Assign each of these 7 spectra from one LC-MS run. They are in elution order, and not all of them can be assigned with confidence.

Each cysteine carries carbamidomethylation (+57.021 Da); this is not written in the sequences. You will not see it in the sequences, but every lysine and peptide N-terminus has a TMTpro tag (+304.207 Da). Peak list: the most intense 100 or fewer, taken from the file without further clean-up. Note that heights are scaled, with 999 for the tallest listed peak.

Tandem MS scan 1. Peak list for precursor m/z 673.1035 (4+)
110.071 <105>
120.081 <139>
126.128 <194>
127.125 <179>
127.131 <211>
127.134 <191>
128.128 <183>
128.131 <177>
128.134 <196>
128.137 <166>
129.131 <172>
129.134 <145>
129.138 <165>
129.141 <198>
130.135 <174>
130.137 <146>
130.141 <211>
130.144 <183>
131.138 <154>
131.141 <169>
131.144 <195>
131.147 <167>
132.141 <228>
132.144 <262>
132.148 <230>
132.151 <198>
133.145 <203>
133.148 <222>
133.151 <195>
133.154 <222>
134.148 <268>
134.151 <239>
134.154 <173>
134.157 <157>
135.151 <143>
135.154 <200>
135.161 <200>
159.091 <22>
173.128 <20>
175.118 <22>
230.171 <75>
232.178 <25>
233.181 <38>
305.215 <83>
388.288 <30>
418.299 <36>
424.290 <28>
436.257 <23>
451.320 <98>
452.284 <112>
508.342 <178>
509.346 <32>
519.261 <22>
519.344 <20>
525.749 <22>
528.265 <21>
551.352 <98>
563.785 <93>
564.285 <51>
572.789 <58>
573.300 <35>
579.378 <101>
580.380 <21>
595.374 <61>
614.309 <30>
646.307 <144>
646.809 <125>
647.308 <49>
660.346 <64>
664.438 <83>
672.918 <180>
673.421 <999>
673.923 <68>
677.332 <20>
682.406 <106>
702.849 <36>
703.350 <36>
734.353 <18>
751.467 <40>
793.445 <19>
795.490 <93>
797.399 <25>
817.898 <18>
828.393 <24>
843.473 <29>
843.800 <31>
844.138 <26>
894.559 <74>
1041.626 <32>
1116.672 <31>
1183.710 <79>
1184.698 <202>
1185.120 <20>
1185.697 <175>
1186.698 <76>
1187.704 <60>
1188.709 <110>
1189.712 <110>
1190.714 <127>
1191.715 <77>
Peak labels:
ion	m/z
H immonium	110.071
F immonium	120.081
reporter	126.128
reporter	127.125
reporter	127.131
reporter	127.134
reporter	128.128
reporter	128.131
reporter	128.134
reporter	128.137
reporter	129.131
reporter	129.134
reporter	129.138
reporter	129.141
reporter	130.135
reporter	130.137
reporter	130.141
reporter	130.144
reporter	131.138
reporter	131.141
reporter	131.144
reporter	131.147
reporter	132.141
reporter	132.144
reporter	132.148
reporter	132.151
reporter	133.145
reporter	133.148
reporter	133.151
reporter	133.154
reporter	134.148
reporter	134.151
reporter	134.154
reporter	134.157
reporter	135.151
reporter	135.154
reporter	135.161
intact tag	305.215
b1	436.257
y1	451.320
y2	508.342
y2 isotope	509.346
b7-H2O 2+	528.265
b8-H2O 2+	563.785
b8-H2O 2+ isotope	564.285
b8 2+	572.789
y3	579.378
y3 isotope	580.380
b9 2+	646.307
b9 2+ isotope	646.809
b9 2+ 2nd isotope	647.308
b3	660.346
b10 2+	702.849
b10 2+ isotope	703.350
b12-H2O 2+	817.898
First choice: MHSPQTSAM[Oxidation]LFTVDNEAGK as its M+1 isotope (0.90)
Modified residues: oxidation on M9
Elemental formula: C103[13C]14H188N26[15N]4O37S2
Explained intensity: 69%
Bond coverage: 8 of 18
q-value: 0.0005
Measured neutral mass: 2688.385 Da (M+1 peak)

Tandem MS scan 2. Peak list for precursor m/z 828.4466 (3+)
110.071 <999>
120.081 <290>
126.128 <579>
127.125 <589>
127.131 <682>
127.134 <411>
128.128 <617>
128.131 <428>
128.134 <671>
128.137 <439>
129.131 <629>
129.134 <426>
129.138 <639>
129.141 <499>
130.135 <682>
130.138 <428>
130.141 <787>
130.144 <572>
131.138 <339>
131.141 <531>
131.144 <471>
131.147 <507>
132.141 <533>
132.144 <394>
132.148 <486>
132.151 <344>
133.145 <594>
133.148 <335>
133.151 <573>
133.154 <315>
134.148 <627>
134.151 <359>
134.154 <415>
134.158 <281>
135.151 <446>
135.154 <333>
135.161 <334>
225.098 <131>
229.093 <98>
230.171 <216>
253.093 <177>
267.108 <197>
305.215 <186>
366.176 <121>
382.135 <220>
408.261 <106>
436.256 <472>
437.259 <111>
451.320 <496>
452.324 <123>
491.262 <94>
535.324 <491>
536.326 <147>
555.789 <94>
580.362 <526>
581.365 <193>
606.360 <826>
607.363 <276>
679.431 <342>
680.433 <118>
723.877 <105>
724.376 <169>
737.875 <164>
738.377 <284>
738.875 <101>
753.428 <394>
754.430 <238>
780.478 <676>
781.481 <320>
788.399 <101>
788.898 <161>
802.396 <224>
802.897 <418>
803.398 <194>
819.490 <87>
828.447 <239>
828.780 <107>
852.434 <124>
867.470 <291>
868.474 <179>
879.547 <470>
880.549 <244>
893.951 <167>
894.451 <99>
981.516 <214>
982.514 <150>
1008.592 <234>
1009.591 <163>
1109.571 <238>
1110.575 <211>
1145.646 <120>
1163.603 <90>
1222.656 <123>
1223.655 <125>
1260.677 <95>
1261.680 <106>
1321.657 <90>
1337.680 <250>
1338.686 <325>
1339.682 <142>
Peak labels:
ion	m/z
H immonium	110.071
F immonium	120.081
reporter	126.128
reporter	127.125
reporter	127.131
reporter	127.134
reporter	128.128
reporter	128.131
reporter	128.134
reporter	128.137
reporter	129.131
reporter	129.134
reporter	129.138
reporter	129.141
reporter	130.135
reporter	130.138
reporter	130.141
reporter	130.144
reporter	131.138
reporter	131.141
reporter	131.144
reporter	131.147
reporter	132.141
reporter	132.144
reporter	132.148
reporter	132.151
reporter	133.145
reporter	133.148
reporter	133.151
reporter	133.154
reporter	134.148
reporter	134.151
reporter	134.154
reporter	134.158
reporter	135.151
reporter	135.154
reporter	135.161
int. DH-CO	225.098
int. NN	229.093
int. DH	253.093
int. HE	267.108
intact tag	305.215
int. IDH	366.176
int. DHE	382.135
a1	408.261
b1	436.256
b1 isotope	437.259
y1	451.320
y1 isotope	452.324
b2	535.324
b2 isotope	536.326
y2	580.362
y2 isotope	581.365
b3	606.360
b3 isotope	607.363
y3	679.431
y3 isotope	680.433
b10 2+	737.875
b10 2+ isotope	738.377
b10 2+ 2nd isotope	738.875
b4	753.428
b4 isotope	754.430
y4	780.478
y4 isotope	781.481
b11 2+	802.396
b11 2+ isotope	802.897
b11 2+ 2nd isotope	803.398
b5	867.470
b5 isotope	868.474
y5	879.547
y5 isotope	880.549
b6	981.516
b6 isotope	982.514
y6	1008.592
y6 isotope	1009.591
b7	1109.571
b7 isotope	1110.575
y7	1145.646
b8	1222.656
b8 isotope	1223.655
y8	1260.677
y8 isotope	1261.680
b9	1337.680
b9 isotope	1338.686
b9 2nd isotope	1339.682
First choice: MVAFNNQIDHEVTVEK as its M+1 isotope (0.99)
Modified residues: only the fixed ones
Elemental formula: C97[13C]14H178N24[15N]4O33S
Explained intensity: 94%
Bond coverage: 15 of 15
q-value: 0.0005
Measured neutral mass: 2482.318 Da (M+1 peak)

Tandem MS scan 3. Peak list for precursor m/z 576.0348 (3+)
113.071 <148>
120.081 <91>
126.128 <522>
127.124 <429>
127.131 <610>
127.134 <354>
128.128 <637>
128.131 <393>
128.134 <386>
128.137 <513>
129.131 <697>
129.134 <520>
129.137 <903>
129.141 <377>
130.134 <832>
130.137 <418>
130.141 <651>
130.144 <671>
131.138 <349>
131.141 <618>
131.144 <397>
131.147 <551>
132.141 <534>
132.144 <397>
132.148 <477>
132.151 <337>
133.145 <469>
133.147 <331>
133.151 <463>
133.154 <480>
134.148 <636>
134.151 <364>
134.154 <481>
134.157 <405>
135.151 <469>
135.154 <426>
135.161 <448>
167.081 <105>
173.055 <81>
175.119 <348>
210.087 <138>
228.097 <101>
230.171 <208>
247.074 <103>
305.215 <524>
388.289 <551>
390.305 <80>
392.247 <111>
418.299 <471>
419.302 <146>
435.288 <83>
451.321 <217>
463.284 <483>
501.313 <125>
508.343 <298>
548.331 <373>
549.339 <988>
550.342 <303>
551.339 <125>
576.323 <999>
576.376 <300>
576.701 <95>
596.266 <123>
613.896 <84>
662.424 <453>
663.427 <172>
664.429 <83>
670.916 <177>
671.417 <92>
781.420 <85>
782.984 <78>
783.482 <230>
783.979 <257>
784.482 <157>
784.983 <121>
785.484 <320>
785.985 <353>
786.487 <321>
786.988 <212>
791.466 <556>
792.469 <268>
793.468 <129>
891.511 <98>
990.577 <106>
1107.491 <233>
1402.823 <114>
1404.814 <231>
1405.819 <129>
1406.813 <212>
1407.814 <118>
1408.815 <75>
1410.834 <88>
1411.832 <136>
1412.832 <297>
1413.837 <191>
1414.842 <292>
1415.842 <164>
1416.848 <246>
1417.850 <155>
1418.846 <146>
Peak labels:
ion	m/z
F immonium	120.081
reporter	126.128
reporter	127.124
reporter	127.131
reporter	127.134
reporter	128.128
reporter	128.131
reporter	128.134
reporter	128.137
reporter	129.131
reporter	129.134
reporter	129.137
reporter	129.141
reporter	130.134
reporter	130.137
reporter	130.141
reporter	130.144
reporter	131.138
reporter	131.141
reporter	131.144
reporter	131.147
reporter	132.141
reporter	132.144
reporter	132.148
reporter	132.151
reporter	133.145
reporter	133.147
reporter	133.151
reporter	133.154
reporter	134.148
reporter	134.151
reporter	134.154
reporter	134.157
reporter	135.151
reporter	135.154
reporter	135.161
y1	175.119
intact tag	305.215
y4	501.313
First choice: KVFLENVIR (0.90)
Modified residues: only the fixed ones
Elemental formula: C68[13C]14H138N16[15N]4O19
Error: +1.6 ppm
Explained intensity: 57%
Bond coverage: 2 of 8
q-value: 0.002
Measured neutral mass: 1725.083 Da

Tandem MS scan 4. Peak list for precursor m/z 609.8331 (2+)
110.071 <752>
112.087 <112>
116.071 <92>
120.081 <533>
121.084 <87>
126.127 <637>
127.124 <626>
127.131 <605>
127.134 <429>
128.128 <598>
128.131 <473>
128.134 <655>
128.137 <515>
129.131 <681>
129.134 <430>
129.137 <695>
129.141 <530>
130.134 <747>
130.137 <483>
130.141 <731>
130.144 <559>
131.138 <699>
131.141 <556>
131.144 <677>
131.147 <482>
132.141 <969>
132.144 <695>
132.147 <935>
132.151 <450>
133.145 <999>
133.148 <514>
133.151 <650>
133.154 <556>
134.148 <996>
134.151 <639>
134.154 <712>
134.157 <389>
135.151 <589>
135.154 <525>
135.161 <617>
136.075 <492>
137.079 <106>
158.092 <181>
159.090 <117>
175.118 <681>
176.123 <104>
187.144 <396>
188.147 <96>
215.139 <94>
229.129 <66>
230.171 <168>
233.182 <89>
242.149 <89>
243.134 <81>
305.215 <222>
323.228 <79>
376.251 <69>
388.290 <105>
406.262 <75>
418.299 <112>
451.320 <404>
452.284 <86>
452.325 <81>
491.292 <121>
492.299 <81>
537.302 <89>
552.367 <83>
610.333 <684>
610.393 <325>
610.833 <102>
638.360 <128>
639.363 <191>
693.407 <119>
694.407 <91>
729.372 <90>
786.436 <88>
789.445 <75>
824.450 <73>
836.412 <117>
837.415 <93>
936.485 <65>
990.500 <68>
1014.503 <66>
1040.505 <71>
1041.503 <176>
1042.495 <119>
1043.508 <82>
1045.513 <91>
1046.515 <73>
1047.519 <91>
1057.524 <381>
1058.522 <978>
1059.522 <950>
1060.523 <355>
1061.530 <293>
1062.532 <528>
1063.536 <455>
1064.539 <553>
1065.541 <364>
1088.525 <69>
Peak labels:
ion	m/z
R-NH3 immonium	112.087
F immonium	120.081
F immonium isotope	121.084
reporter	126.127
reporter	127.124
reporter	127.131
reporter	127.134
reporter	128.128
reporter	128.131
reporter	128.134
reporter	128.137
reporter	129.131
reporter	129.134
reporter	129.137
reporter	129.141
reporter	130.134
reporter	130.137
reporter	130.141
reporter	130.144
reporter	131.138
reporter	131.141
reporter	131.144
reporter	131.147
reporter	132.141
reporter	132.144
reporter	132.147
reporter	132.151
reporter	133.145
reporter	133.148
reporter	133.151
reporter	133.154
reporter	134.148
reporter	134.151
reporter	134.154
reporter	134.157
reporter	135.151
reporter	135.154
reporter	135.161
y1-NH3	158.092
W immonium	159.090
y1	175.118
y1 isotope	176.123
y2-NH3	229.129
intact tag	305.215
b1	491.292
b1 isotope	492.299
b2	638.360
First choice: WFFTSAR (0.95)
Modified residues: only the fixed ones
Elemental formula: C53[13C]7H84N12[15N]2O13
Error: -0.1 ppm
Explained intensity: 68%
Bond coverage: 3 of 6
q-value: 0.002
Measured neutral mass: 1217.652 Da

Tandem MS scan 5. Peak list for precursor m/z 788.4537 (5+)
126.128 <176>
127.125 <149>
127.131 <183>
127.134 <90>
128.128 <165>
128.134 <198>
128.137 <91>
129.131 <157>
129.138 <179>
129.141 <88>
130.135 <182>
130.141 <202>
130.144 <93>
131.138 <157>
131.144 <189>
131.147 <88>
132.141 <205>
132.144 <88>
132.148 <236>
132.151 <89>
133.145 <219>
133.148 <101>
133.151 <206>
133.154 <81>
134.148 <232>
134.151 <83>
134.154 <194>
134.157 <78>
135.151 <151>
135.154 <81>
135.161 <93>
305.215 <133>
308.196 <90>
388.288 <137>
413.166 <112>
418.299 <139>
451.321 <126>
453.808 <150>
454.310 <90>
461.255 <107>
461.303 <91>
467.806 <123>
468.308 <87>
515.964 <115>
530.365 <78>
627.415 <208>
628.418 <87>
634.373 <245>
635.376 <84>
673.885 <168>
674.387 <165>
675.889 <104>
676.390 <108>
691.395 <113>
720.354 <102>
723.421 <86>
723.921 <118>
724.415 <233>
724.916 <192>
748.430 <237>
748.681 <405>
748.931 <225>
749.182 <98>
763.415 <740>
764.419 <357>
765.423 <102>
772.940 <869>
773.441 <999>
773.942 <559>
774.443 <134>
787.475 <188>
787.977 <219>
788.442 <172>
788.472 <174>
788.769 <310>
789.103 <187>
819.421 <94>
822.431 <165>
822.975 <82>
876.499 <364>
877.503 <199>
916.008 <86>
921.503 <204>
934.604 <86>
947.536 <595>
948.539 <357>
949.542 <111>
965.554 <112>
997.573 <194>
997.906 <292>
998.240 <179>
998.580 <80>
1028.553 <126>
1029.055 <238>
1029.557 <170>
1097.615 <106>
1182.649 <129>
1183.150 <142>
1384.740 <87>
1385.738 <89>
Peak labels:
ion	m/z
reporter	126.128
reporter	127.125
reporter	127.131
reporter	127.134
reporter	128.128
reporter	128.134
reporter	128.137
reporter	129.131
reporter	129.138
reporter	129.141
reporter	130.135
reporter	130.141
reporter	130.144
reporter	131.138
reporter	131.144
reporter	131.147
reporter	132.141
reporter	132.144
reporter	132.148
reporter	132.151
reporter	133.145
reporter	133.148
reporter	133.151
reporter	133.154
reporter	134.148
reporter	134.151
reporter	134.154
reporter	134.157
reporter	135.151
reporter	135.154
reporter	135.161
intact tag	305.215
int. PPL	308.196
int. PEGE	413.166
b1	418.299
y1	451.321
int. PPK	627.415
int. PPK isotope	628.418
b3	634.373
b3 isotope	635.376
y9 2+	675.889
y9 2+ isotope	676.390
y3-H2O	691.395
y10 2+	724.415
y10 2+ isotope	724.916
b4	763.415
b4 isotope	764.419
b4 2nd isotope	765.423
y11 2+	772.940
y11 2+ isotope	773.441
y11 2+ 2nd isotope	773.942
y11 2+ 3rd isotope	774.443
y4-H2O	788.442
b5	876.499
b5 isotope	877.503
int. PPKPPL	934.604
b6	947.536
b6 isotope	948.539
b6 2nd isotope	949.542
y16 2+	1028.553
y16 2+ isotope	1029.055
y16 2+ 2nd isotope	1029.557
y7	1097.615
First choice: LTDELAPPKPPLPEGEVPPPRPPPPEEK as its M+2 isotope (0.99)
Modified residues: only the fixed ones
Elemental formula: C163[13C]21H294N36[15N]6O51
Explained intensity: 70%
Bond coverage: 11 of 27
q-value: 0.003
Measured neutral mass: 3937.232 Da (M+2 peak)

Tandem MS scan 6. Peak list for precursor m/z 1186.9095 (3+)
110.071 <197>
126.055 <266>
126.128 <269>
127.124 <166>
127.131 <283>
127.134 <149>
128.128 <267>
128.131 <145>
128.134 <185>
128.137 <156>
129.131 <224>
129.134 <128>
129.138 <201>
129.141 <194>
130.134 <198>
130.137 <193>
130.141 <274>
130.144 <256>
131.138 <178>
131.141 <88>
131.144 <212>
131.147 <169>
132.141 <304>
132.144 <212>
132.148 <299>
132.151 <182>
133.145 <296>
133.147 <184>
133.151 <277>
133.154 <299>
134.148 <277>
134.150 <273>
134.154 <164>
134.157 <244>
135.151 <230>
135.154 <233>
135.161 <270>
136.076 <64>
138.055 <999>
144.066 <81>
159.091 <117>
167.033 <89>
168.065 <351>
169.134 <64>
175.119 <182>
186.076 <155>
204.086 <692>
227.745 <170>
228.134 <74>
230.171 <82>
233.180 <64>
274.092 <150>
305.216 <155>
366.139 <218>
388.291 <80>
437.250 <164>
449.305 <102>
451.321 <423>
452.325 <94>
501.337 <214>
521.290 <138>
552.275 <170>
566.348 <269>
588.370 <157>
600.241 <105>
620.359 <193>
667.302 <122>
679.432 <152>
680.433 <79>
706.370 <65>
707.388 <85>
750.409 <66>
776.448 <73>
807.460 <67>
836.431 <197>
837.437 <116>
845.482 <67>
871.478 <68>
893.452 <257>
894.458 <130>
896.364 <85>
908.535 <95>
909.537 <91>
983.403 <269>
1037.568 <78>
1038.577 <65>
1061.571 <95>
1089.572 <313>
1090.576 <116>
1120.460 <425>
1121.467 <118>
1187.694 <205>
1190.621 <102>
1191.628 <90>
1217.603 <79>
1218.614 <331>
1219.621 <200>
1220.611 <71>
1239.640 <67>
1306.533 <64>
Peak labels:
ion	m/z
reporter	126.128
reporter	127.124
reporter	127.131
reporter	127.134
reporter	128.128
reporter	128.131
reporter	128.134
reporter	128.137
reporter	129.131
reporter	129.134
reporter	129.138
reporter	129.141
reporter	130.134
reporter	130.137
reporter	130.141
reporter	130.144
reporter	131.138
reporter	131.141
reporter	131.144
reporter	131.147
reporter	132.141
reporter	132.144
reporter	132.148
reporter	132.151
reporter	133.145
reporter	133.147
reporter	133.151
reporter	133.154
reporter	134.148
reporter	134.150
reporter	134.154
reporter	134.157
reporter	135.151
reporter	135.154
reporter	135.161
W immonium	159.091
intact tag	305.216
y1	451.321
y1 isotope	452.325
b2	521.290
y2	566.348
int. PSNWD	600.241
b3	620.359
y3	679.432
y3 isotope	680.433
b4	707.388
b5	836.431
b5 isotope	837.437
b6	893.452
b6 isotope	894.458
y5	908.535
y5 isotope	909.537
y6	1037.568
y6 isotope	1038.577
a8	1061.571
b8	1089.572
b8 isotope	1090.576
a9	1190.621
a9 isotope	1191.628
b9	1218.614
b9 isotope	1219.621
First choice: SEVSEGPVEPSNWDQNVQSM[Oxidation]ETQIDK as its M+1 isotope (0.40); or SEVSEGPVEPSNWDQN[Deamidated]VQSM[Oxidation]ETQIDK (0.20); or SEVSEGPVEPSN[Deamidated]WDQNVQSM[Oxidation]ETQIDK (0.20); or none of these (0.20)
Measured neutral mass: 3557.707 Da (M+1 peak)

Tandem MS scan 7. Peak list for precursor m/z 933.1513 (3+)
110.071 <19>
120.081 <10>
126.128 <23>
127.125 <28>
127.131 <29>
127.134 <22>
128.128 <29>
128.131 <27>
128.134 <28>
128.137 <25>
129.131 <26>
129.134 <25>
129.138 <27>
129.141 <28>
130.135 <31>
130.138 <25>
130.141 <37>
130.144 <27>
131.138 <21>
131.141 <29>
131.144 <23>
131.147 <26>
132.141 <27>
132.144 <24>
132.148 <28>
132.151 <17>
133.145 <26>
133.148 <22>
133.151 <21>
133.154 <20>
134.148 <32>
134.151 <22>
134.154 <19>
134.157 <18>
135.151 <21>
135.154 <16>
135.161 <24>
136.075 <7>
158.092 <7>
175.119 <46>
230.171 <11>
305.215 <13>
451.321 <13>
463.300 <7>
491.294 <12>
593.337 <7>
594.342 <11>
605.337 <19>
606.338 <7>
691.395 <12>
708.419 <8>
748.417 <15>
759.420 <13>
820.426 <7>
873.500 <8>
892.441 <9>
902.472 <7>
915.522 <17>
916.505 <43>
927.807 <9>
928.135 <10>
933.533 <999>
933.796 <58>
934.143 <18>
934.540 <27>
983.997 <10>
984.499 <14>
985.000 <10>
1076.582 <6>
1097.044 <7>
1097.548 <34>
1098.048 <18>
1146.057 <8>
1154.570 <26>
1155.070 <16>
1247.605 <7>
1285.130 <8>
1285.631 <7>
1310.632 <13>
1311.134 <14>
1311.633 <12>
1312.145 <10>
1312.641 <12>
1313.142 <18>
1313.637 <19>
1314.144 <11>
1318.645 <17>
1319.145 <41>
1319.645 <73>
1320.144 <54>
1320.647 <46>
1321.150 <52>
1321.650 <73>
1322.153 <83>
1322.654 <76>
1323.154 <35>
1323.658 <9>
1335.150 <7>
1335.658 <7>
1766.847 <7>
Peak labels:
ion	m/z
F immonium	120.081
reporter	126.128
reporter	127.125
reporter	127.131
reporter	127.134
reporter	128.128
reporter	128.131
reporter	128.134
reporter	128.137
reporter	129.131
reporter	129.134
reporter	129.138
reporter	129.141
reporter	130.135
reporter	130.138
reporter	130.141
reporter	130.144
reporter	131.138
reporter	131.141
reporter	131.144
reporter	131.147
reporter	132.141
reporter	132.144
reporter	132.148
reporter	132.151
reporter	133.145
reporter	133.148
reporter	133.151
reporter	133.154
reporter	134.148
reporter	134.151
reporter	134.154
reporter	134.157
reporter	135.151
reporter	135.154
reporter	135.161
y1-NH3	158.092
y1	175.119
intact tag	305.215
a1	463.300
b1	491.294
b2	605.337
b2 isotope	606.338
b5	902.472
y19 2+	983.997
y19 2+ isotope	984.499
y19 2+ 2nd isotope	985.000
y10	1076.582
y21 2+	1097.044
First choice: WNPEALPSNTGEVNFQSGIIAAR, carrying a sodium ion in place of a proton (+21.982 Da) at an undetermined site (0.90)
Measured neutral mass: 2796.432 Da

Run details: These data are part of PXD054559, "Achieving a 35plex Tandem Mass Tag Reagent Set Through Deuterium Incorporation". The sample was prepared from Homo sapiens. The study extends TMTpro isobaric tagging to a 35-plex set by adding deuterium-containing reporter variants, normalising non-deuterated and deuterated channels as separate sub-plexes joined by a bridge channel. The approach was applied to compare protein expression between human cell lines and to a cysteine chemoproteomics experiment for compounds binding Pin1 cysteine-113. Cell lysis in 8 M urea/EPPS, reduction (TCEP), alkylation (iodoacetamide), chloroform-methanol precipitation, Lys-C/trypsin digestion, TMTpro/TMTproD labelling with bridge channel, pooling, Sep-Pak desalting; Orbitrap Exploris 480 / Eclipse LC-MS/MS. Sample details: material: cells. Enzyme: trypsin. Fragmentation was done with HCD.